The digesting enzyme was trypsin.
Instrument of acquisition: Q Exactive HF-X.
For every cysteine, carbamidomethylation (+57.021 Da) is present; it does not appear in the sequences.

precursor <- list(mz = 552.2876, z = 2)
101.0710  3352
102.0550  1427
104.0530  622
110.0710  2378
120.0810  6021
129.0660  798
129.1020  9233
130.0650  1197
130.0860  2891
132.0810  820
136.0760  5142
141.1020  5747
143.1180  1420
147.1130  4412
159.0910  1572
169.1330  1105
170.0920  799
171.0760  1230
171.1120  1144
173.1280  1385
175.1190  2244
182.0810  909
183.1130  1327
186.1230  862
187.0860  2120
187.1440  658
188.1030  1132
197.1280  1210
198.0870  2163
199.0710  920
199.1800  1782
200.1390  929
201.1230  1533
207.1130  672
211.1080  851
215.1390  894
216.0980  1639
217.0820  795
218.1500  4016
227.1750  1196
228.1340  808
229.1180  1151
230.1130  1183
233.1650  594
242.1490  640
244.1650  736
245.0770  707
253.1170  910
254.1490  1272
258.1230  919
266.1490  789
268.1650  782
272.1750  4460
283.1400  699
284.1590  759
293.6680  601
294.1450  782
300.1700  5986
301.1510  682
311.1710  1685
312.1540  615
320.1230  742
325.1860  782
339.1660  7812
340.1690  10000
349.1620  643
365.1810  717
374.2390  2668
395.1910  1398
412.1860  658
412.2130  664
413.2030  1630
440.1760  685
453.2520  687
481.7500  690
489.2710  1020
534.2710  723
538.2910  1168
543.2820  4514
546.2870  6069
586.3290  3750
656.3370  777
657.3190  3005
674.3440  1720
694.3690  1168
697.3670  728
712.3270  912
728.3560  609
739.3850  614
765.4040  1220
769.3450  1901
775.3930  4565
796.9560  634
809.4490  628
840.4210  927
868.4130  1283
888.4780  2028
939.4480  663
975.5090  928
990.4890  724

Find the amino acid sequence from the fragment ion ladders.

Precursor neutral mass is 1102.561 Da (m/z 552.2876, charge state 2+).

y series, read from the C-terminus, beginning at water plus a proton (19.018):
y1 147.1130: +128.0952 = K
y2 218.1500: +71.0370 = A
y? 374.2390: +156.0890 = maybe R, or G + V; order not shown
y? 489.2710: +115.0320 = D
y? 546.2870: +57.0160 = G
y? 674.3440: +128.0570 = Q
y? 775.3930: +101.0490 = T
y? 888.4780: +113.0850 = L/I
y? 975.5090: +87.0310 = S
Whole peptide (MH+) minus the last y ion: 128.06 = Q

So far the sequence reads QSLTQGD[156.0890 Da]AK, with masses in place of the unread parts. Each L may be isoleucine.

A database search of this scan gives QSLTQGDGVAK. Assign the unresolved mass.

GV accounts for the 156.0890 gap (calc. 156.090).
Peptide mass: 1102.562 Da (calculated).

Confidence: 99%
Fragment ions: 101.07 [a1]; 129.10 [y1-H2O]; 130.09 [y1-NH3]; 147.11 [y1]; 188.10 [a2]; 198.09 [b2-H2O]; 199.07 [b2-NH3]; 200.14 [y2-H2O]; 201.12 [y2-NH3]; 216.10 [b2]; 218.15 [y2]; 228.13 [int(GVA)]; 311.17 [b3-H2O]; 312.15 [b3-NH3]; 374.24 [y4]; 413.20 [b4-NH3]; 489.27 [y5]; 543.28 [precursor-H2O 2+]; 546.29 [y6]; 656.34 [y7-H2O]; 657.32 [y7-NH3]; 674.34 [y7]; 712.33 [b7-H2O]; 769.35 [b8-H2O]; 775.39 [y8]; 868.41 [b9-H2O]; 888.48 [y9]; 939.45 [b10-H2O]; 975.51 [y10]